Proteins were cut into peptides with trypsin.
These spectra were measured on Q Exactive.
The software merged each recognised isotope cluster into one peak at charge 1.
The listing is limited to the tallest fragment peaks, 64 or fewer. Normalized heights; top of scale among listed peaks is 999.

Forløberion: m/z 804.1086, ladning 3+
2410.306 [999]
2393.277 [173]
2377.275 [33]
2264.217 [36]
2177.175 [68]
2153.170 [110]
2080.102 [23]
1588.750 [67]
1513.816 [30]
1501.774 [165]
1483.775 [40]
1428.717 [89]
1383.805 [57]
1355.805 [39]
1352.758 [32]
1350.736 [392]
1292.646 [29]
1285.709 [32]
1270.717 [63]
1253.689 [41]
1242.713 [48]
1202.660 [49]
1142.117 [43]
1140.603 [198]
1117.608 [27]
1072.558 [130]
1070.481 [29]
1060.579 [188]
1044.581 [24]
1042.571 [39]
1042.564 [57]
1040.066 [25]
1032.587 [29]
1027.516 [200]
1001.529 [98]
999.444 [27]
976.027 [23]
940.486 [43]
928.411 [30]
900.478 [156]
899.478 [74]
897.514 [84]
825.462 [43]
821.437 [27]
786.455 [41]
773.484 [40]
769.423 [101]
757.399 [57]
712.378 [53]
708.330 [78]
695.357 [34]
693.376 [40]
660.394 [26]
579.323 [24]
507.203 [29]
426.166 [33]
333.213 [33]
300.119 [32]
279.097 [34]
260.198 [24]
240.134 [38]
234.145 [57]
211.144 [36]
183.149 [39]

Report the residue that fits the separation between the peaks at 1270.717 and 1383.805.
The gap is 113.088, which matches leucine or isoleucine (L/I), residue mass 113.084.

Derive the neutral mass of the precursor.
M = (m/z − 1.00728) × 3 = 2409.304 Da.

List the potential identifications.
{"KEGGLGNLKYPLLSDINHQVSK": "confident"}

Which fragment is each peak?
y2 +SK: 234.145
y3 +V: 333.213
y6 +NHQ: 712.378
y7 +I: 825.462
y8 +D: 940.486
y9 +S: 1027.516
y10 +L: 1140.603
y11 +L: 1253.689
y12 +P: 1350.736
y13 +Y: 1513.816
y13²⁺: 757.399
y20: 2153.170
b8: 769.423
b9 +K: 897.514
b10 +Y: 1060.579
b11²⁺ +P: 579.323
b12 +L: 1270.717
b13 +L: 1383.805
b20: 2177.175
b21 +S: 2264.217
y6-NH3: 695.357
y19-NH3²⁺: 1040.066
b2-H2O: 240.134
b10-H2O: 1042.571
a10: 1032.587
a13: 1355.805
p: 2410.306
internal PL-CO: 183.149
internal PL: 211.144

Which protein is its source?
thioredoxin-dependent peroxiredoxin (NEMVEDRAFT_v1g188090, A7SC77), residues 140 to 161; it is shared, with other genes numbering 1.

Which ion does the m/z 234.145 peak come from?
The peak at m/z 234.145 belongs to y2, i.e. the last 2 residues (SK), charge 1+.

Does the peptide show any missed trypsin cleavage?
n = 2; after K1 and K9.

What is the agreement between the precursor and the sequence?
+1.0 ppm, based on a calculated m/z of 804.1078.